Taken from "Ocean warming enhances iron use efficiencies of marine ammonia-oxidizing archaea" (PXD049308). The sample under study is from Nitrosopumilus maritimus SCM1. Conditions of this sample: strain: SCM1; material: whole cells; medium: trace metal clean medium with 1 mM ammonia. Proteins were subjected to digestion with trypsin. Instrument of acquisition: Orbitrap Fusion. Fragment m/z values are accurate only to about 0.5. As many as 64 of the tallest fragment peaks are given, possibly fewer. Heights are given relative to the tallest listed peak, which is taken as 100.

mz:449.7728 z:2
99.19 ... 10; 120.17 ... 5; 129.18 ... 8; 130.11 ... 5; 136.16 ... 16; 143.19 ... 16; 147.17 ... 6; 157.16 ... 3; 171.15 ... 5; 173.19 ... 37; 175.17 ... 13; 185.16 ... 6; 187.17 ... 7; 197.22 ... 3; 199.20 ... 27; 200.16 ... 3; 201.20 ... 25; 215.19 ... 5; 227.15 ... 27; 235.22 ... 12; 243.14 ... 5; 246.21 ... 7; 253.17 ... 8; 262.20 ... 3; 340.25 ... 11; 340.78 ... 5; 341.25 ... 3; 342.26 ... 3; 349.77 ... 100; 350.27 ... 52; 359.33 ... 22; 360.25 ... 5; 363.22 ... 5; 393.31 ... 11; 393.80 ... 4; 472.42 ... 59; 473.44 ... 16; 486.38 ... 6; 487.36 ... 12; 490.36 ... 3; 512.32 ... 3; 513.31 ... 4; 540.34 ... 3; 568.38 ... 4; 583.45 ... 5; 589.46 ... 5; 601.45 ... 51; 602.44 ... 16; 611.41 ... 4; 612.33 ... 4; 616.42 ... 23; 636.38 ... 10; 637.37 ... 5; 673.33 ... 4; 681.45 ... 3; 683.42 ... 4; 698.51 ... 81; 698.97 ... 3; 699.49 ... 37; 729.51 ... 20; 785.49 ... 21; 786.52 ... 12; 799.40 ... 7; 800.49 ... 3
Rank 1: ISPELLAR
How sure: 99%
Modified residues: none
Elemental formula: C40H71N11O12
Calculated monoisotopic mass: 897.5284 Da
Precursor mass error: +3.0 ppm
Matched intensity: 54%
Bond coverage: 7 of 7
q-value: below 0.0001
Protein: Tryptophan--tRNA ligase (Nmar_1490, A9A4T2)
Taxon: Nitrosopumilus maritimus
Neutral mass: 897.531 Da
Assignments: y6++ at 349.77, y6 at 698.51, y4 at 472.42, y5 at 601.45, a2 at 173.19, b2 at 201.20, y3 at 359.33, y7 at 785.49, y5 iso1 at 602.44, y4 iso1 at 473.44, y1 at 175.17, y7 iso1 at 786.52, y7++ at 393.31, y2 at 246.21, y3 iso1 at 360.25, y5-H2O at 583.45, b5 at 540.34, y1-H2O at 157.16, y6-NH3 at 681.45